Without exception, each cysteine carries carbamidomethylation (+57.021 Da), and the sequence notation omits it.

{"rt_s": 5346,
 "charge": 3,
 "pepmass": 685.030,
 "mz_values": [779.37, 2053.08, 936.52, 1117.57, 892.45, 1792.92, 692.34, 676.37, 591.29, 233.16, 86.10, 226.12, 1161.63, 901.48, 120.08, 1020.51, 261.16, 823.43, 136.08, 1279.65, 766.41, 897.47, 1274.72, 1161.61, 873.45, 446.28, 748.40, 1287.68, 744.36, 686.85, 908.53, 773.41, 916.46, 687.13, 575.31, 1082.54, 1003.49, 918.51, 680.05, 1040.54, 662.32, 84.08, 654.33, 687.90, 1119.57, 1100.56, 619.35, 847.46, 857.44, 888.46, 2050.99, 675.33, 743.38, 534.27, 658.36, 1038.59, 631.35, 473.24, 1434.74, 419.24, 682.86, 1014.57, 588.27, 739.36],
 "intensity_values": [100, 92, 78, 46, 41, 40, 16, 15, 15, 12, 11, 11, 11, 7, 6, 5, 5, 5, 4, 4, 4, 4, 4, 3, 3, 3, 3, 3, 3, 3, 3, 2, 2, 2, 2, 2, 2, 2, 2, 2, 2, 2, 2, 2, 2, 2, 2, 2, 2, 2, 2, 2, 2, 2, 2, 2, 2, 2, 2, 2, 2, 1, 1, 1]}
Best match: FITEKFGIPQISTGDMLR
Certainty: confident, 99%
Molecular formula: C93H149N23O27S; Share of listed intensity explained: 83%; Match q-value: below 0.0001; Observed mass: 2052.068 Da; Order taken from the database: F1-I2, T3-K5, M16-R18
Ions assigned: 779.37 y7+; 2053.08 precursor+; 936.52 b8+; 1117.57 y10+; 892.45 y8+; 1792.92 y16+; 692.34 y6+; 591.29 y5+; 233.16 a2+; 86.10 L/I immonium; 1161.63 b10+; 120.08 F immonium; 1020.51 y9+; 261.16 b2+; 823.43 b7+; 766.41 b6+; 1274.72 b11+; 748.40 b6-H2O+; 1287.68 y12+; 773.41 y14-NH3++; 1003.49 y9-NH3+; 918.51 b8-H2O+; 619.35 b5+; 888.46 y16-NH3++; 534.27 y4+; 473.24 b4-H2O+; 1434.74 y13+; 419.24 y3+

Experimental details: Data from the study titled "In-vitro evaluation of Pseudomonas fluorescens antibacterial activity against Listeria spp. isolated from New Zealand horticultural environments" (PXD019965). The analysed material came from Pseudomonas fluorescens. Experimental condition: material: cells; medium: BHI broth; time: 24 h growth; extract: whole-cell lysate, tryptic digest. The protein sample was treated with trypsin for digestion. Which instrument? TripleTOF 6600.